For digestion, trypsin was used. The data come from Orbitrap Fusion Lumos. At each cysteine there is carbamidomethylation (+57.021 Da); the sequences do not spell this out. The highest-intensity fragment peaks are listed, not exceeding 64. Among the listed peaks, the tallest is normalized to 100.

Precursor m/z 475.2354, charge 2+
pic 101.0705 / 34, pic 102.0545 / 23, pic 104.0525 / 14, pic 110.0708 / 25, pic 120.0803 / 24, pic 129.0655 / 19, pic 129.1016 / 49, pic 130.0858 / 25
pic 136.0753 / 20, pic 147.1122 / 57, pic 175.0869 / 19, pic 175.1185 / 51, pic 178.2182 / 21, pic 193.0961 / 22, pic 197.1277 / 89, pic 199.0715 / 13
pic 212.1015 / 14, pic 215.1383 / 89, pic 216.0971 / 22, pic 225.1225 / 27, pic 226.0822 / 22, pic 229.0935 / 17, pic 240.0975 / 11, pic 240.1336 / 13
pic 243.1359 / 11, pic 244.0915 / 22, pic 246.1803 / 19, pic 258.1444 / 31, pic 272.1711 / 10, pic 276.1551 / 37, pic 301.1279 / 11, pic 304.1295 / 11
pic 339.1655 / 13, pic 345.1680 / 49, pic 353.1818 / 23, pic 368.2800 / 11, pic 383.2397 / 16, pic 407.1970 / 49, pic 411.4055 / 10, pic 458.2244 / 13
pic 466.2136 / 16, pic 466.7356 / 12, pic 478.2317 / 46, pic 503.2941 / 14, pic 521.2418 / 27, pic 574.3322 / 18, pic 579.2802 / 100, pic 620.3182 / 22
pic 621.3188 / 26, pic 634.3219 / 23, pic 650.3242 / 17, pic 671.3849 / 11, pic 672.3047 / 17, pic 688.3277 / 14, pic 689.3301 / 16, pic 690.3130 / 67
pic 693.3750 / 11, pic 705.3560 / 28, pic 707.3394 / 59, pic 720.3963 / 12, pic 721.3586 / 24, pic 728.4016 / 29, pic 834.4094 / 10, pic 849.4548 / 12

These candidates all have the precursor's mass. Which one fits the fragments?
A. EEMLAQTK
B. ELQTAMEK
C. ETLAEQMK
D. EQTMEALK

ELQTAMEK (B). Matched b and y ions by option: 1 for A, 7 for B, 1 for C and 1 for D.

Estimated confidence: almost certain
Fragment annotation:
- 579.28: y5
- 215.14: a2
- 690.31: y6-NH3
- 707.34: y6
- 147.11: y1
- 407.20: y3
- 345.17: y6-H2O 2+
- 129.10: y1-H2O
- 478.23: y4
- 276.16: y2
- 101.07: imm(Q)
- 258.14: y2-H2O
- 225.12: b2-H2O
- 130.09: y1-NH3
- 102.05: a1
- 353.18: b3-H2O
- 689.33: y6-H2O
- 104.05: imm(M)
- 243.14: b2
- 304.13: internal TAM